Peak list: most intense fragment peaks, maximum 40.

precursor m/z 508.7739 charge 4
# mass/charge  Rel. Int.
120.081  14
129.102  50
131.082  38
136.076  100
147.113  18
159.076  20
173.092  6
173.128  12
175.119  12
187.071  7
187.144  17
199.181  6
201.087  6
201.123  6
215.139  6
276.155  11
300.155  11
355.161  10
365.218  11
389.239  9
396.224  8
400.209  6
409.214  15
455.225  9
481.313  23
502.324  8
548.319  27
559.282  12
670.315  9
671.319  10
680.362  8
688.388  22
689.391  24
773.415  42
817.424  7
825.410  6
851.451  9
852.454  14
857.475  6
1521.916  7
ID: SAAETVTKGGIMLPEKSQGK (60%)
Precursor neutral mass: 2031.066 Da
Annotation: 129.102 y1-H2O; 131.082 a2; 147.113 y1; 159.076 b2; 559.282 b6; 773.415 y7

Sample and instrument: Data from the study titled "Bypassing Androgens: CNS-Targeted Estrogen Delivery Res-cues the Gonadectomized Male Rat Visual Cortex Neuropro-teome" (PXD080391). Species sampled: Rattus norvegicus. The sample: strain: Brown Norway; material: visual cortex. Protease used: trypsin. Instrument: Orbitrap Exploris 480.